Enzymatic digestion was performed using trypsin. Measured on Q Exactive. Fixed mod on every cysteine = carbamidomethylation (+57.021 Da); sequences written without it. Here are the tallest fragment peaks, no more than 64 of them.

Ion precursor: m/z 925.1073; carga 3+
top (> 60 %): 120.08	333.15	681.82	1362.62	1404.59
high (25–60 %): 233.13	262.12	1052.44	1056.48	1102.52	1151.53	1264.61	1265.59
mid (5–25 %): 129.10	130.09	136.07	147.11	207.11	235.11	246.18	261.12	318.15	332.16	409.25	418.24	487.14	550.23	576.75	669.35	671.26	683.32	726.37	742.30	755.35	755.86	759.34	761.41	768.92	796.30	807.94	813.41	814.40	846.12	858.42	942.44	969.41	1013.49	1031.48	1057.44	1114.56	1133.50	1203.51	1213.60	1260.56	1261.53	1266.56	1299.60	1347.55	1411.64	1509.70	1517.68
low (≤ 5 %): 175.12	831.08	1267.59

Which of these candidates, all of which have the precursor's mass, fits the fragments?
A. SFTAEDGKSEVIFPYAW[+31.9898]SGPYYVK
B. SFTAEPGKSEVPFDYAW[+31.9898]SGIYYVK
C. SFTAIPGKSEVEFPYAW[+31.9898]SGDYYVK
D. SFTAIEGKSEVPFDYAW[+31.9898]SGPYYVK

(A)
Looking at matched b and y ions, we get 17 for A, 4 for B, 4 for C and 10 for D.

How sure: 0.90
Peak labels:
m/z 120.08: immonium F
m/z 129.10: y1-H2O
m/z 130.09: y1-NH3
m/z 136.07: immonium Y
m/z 147.11: y1
m/z 207.11: a2
m/z 233.13: int PY-CO
m/z 235.11: b2
m/z 246.18: y2
m/z 261.12: int PY
m/z 318.15: b3-H2O
m/z 332.16: int PYA
m/z 409.25: y3
m/z 550.23: int PYAW[+31.9898]
m/z 669.35: y5
m/z 681.82: y11²⁺
m/z 726.37: y6
m/z 755.35: y12²⁺
m/z 813.41: y7
m/z 1013.49: y8-H2O
m/z 1031.48: y8
m/z 1052.44: b10
m/z 1102.52: y9
m/z 1133.50: b11-H2O
m/z 1151.53: b11
m/z 1264.61: b12
m/z 1265.59: y10
m/z 1362.62: y11
m/z 1411.64: b13
m/z 1509.70: y12